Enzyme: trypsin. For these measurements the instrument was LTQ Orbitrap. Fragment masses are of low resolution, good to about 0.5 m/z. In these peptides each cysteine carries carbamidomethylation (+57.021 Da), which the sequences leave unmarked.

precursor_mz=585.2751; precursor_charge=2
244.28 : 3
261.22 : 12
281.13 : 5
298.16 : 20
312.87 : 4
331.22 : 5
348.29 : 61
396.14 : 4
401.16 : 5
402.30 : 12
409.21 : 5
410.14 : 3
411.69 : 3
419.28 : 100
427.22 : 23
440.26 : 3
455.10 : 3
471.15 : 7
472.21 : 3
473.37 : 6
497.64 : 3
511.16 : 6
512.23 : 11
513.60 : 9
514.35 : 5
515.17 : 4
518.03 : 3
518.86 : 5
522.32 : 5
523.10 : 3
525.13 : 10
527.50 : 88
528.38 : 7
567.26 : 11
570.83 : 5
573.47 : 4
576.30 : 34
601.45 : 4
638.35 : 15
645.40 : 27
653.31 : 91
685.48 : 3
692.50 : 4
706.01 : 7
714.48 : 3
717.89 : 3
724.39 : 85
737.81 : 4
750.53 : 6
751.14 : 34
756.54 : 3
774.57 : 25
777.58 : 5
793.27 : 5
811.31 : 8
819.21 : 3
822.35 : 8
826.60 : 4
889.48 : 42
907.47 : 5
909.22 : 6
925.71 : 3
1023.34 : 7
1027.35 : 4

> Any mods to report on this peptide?
Yes (phosphorylation on S1).

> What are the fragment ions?
  261.22 y2
  281.13 b2
  298.16 b3-98
  331.22 y3-17
  348.29 y3
  396.14 b3
  401.16 y4-18
  402.30 y4-17
  419.28 y4
  427.22 b4-98
  514.35 y5-18
  525.13 b4
  576.30 prec-18(2+)
  638.35 b5
  645.40 y6
  653.31 b6-98
  724.39 b7-98
  751.14 b6
  756.54 y7-18
  774.57 y7
  811.31 b8-98
  822.35 b7
  889.48 y8
  1023.34 b9

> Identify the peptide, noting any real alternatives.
{"S[+79.9663]IDELIASNK": 0.99}

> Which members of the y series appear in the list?
y2, y3, y4, y6, y7 and y8.

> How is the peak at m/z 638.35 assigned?
The peak at m/z 638.35 comes from b5, that is, the first 5 residues (SIDEL), charge 1+.

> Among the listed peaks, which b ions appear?
b2, b3, b4, b5, b6, b7 and b9.

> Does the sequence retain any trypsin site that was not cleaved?
None present.